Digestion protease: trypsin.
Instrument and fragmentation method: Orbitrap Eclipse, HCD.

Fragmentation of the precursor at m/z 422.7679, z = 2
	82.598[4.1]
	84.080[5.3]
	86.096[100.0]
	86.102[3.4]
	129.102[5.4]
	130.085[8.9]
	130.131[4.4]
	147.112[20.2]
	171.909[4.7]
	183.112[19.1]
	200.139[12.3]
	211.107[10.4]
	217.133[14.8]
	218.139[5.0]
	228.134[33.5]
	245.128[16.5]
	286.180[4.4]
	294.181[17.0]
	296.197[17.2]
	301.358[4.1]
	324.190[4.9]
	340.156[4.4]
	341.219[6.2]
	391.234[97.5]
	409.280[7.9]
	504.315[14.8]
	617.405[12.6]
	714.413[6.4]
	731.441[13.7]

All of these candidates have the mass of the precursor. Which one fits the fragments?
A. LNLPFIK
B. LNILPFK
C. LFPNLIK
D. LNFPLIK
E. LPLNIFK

LNILPFK, choice B. Series b and y, matched ions: 6 for A, 8 for B, 2 for C, 4 for D and 3 for E.

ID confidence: very high, 99%
Assigned peaks: 147.112 -> y_1, 294.181 -> y_2, 391.234 -> y_3, 504.315 -> y_4, 617.405 -> y_5, 731.441 -> y_6, 228.134 -> b_2, 341.219 -> b_3, 129.102 -> y_1-H2O, 130.085 -> y_1-NH3, 714.413 -> y_6-NH3, 211.107 -> b_2-NH3, 324.190 -> b_3-NH3, 200.139 -> a_2, 217.133 -> PF-CO internal, 245.128 -> PF internal, 84.080 -> imm(K-NH3), 86.096 -> imm(L/I)